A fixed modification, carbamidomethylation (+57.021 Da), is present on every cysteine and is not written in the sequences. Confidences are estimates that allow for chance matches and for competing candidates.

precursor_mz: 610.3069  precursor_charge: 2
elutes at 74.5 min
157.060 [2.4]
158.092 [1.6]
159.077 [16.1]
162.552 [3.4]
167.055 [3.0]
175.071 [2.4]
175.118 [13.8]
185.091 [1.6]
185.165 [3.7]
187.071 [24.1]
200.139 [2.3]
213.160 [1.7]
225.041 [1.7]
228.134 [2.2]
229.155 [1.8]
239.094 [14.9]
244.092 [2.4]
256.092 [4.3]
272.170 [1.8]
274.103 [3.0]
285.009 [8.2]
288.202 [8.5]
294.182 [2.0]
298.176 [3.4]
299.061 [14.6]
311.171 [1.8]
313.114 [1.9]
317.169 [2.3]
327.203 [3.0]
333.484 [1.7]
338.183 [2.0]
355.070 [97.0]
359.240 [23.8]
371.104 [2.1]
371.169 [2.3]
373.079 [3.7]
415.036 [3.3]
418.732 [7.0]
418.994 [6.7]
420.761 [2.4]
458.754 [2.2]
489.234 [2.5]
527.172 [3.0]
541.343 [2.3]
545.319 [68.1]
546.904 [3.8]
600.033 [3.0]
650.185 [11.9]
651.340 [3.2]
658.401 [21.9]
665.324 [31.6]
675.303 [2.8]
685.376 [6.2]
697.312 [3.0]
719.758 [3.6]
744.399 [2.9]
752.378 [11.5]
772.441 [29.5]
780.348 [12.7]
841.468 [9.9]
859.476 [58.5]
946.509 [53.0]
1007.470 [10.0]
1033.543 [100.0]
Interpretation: GESSSNLWALR (99%)
Mods: none | Formula: C52H82N16O18 | Precursor mass error: -0.0 ppm | Backbone bonds with an ion: 9 of 10 | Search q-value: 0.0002 | Protein match: Beta-adducin-like (LOC113048732, A0A6P6K2D1) | Neutral mass: 1218.599 Da
Peak labels: 175.12 = y1 +R | 288.20 = y2 +L | 359.24 = y3 +A | 545.32 = y4 +W | 658.40 = y5 +L | 772.44 = y6 +N | 859.48 = y7 +S | 946.51 = y8 +S | 1033.54 = y9 +S | 187.07 = b2 +GE | 274.10 = b3 +S | 158.09 = y1-NH3 | 841.47 = y7-H2O | 256.09 = b3-H2O | 159.08 = a2 | 157.06 = SS-H2O internal | 175.07 = SS internal | 200.14 = NL-CO internal | 228.13 = NL internal

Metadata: Biological source: Carassius carassius. For digestion, trypsin was used. Measurements were performed with Q Exactive as the instrument.